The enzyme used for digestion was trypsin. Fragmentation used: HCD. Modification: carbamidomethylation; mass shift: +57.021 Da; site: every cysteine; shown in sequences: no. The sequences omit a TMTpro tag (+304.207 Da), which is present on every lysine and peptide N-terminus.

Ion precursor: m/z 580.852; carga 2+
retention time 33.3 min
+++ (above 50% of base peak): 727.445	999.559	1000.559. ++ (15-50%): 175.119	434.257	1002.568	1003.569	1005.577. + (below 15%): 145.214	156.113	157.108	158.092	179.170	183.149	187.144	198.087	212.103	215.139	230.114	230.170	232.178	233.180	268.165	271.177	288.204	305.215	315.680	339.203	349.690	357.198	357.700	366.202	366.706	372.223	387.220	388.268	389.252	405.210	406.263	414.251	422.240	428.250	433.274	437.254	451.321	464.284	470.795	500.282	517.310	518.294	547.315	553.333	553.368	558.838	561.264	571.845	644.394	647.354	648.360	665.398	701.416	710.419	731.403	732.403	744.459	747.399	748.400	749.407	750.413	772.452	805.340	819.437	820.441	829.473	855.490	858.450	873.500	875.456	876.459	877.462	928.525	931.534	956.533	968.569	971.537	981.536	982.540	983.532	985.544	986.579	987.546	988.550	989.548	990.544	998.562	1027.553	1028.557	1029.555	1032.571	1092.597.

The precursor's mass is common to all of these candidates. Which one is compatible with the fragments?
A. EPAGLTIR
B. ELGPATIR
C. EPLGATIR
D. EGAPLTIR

Option C. Number of matched b and y ions: 8 for A, 9 for B, 11 for C and 8 for D.

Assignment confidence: 0.99
Identified fragments: 157.108 is y1-H2O, 158.092 is y1-NH3, 175.119 is y1, 212.103 is internal GAT-H2O, 230.114 is internal GAT, 268.165 is internal PLG, 271.177 is y2-NH3, 288.204 is y2, 305.215 is cleaved tag, 339.203 is internal PLGA, 372.223 is y3-NH3, 389.252 is y3, 406.263 is a1, 434.257 is b1, 500.282 is y5-NH3, 517.310 is y5, 553.333 is internal PLGATI, 571.845 is precursor-H2O 2+, 644.394 is b3, 701.416 is b4, 710.419 is y7-NH3, 727.445 is y7, 744.459 is a5, 772.452 is b5, 855.490 is b6-H2O, 873.500 is b6, 968.569 is b7-H2O, 986.579 is b7